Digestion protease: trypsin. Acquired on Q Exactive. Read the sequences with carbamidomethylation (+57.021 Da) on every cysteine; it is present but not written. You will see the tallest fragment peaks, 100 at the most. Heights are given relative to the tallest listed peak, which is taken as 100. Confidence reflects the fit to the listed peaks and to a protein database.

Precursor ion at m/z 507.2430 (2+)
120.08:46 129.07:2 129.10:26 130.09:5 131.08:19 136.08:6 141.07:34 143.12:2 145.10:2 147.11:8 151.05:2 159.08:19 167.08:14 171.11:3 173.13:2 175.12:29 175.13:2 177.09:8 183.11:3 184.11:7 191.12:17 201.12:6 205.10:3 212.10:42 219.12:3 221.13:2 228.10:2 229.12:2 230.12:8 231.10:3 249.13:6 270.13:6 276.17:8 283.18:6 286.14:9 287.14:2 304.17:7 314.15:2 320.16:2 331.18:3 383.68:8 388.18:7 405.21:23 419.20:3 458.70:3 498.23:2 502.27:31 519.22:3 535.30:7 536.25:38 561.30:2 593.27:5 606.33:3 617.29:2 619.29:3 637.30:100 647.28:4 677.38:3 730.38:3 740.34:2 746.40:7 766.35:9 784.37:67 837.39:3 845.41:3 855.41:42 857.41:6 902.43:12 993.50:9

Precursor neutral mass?
1012.471 Da [(m/z − 1.00728) × 2].

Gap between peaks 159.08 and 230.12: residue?
Gap of 71.04 observed, consistent with residue mass 71.04 for alanine (A).

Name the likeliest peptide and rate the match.
GTAFTMTER
Posterior probability: 99%
Runners-up: -

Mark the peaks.
120.08: Imm-F
131.08: a2
141.07: b2-H2O
159.08: b2
175.12: y1
191.12: int. AF-CO
212.10: b3-H2O
219.12: int. AF
221.13: int. FT-CO
230.12: b3
231.10: int. TE
249.13: int. FT
287.14: y2-NH3
304.17: y2
320.16: int. TAF
383.68: y6-H2O^2
388.18: y3-NH3
405.21: y3
419.20: y7-H2O^2
498.23: prec-H2O^2
519.22: y4-NH3
536.25: y4
619.29: y5-H2O
637.30: y5
766.35: y6-H2O
784.37: y6
837.39: y7-H2O
855.41: y7

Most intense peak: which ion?
m/z 637.30: y5, the last 5 residues (TMTER), charge 1+.

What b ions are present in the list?
b2 and b3.

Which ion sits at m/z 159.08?
m/z 159.08 is due to b2, that is, the first 2 residues (GT), charge 1+.